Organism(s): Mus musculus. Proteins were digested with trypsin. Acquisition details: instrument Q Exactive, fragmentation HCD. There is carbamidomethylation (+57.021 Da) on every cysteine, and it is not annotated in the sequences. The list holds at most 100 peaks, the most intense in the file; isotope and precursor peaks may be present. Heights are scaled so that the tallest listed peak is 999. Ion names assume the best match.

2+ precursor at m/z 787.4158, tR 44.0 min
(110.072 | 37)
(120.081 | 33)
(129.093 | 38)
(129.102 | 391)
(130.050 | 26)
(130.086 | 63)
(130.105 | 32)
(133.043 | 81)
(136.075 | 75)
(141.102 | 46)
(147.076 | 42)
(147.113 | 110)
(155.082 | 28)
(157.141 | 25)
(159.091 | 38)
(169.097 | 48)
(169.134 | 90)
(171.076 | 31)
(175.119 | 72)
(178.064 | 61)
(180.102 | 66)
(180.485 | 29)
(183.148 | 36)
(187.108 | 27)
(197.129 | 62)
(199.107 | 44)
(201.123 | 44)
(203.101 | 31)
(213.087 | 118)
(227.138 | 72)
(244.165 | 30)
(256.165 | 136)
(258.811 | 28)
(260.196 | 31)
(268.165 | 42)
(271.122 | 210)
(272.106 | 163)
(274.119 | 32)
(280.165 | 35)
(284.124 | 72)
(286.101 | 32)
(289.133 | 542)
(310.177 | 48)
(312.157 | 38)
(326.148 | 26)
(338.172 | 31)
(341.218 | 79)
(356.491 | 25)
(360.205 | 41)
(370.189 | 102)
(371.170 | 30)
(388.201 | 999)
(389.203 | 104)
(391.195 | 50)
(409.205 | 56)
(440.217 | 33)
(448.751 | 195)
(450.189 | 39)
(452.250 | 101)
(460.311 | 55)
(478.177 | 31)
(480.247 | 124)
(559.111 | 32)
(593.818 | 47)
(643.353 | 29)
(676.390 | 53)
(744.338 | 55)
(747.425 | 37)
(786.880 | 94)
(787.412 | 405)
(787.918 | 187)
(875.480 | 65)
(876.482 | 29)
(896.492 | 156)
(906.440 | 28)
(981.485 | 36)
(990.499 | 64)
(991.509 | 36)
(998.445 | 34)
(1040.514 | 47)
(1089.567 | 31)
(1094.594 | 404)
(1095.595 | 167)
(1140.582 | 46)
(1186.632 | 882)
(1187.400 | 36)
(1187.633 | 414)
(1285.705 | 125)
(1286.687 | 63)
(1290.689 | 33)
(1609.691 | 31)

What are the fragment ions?
129.102 (y1-H2O), 130.086 (y1-NH3), 130.105 (y1-H2O iso1), 133.043 (a1), 147.113 (y1), 169.134 (internal VP-CO), 197.129 (internal VP), 201.123 (internal SL), 260.196 (y2), 271.122 (b2-H2O), 272.106 (b2-NH3), 289.133 (b2), 312.157 (internal PVD), 360.205 (a3), 370.189 (b3-H2O), 371.170 (b3-NH3), 388.201 (b3), 389.203 (b3 iso1), 440.217 (internal PVDQ), 460.311 (y4), 593.818 (y11++), 643.353 (y12++), 676.390 (y6), 747.425 (y7), 787.412 (precursor++), 787.918 (precursor++ iso1), 875.480 (y8), 876.482 (y8 iso1), 990.499 (y9), 991.509 (y9 iso1), 1089.567 (y10), 1186.632 (y11), 1187.633 (y11 iso1), 1285.705 (y12)

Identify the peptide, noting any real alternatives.
CKVPVDQASESLLK, near certain, 99%

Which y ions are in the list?
y1, y2, y4, y6, y7, y8, y9, y10, y11 and y12.

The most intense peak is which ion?
Assignment for m/z 388.201: b3, i.e. the first 3 residues (CKV), charge 1+.

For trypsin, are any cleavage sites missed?
Yes, 1; the enzyme did not cut after K2.

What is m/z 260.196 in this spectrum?
Ion y2 is the peak at m/z 260.196: the last 2 residues (LK), charge 1+.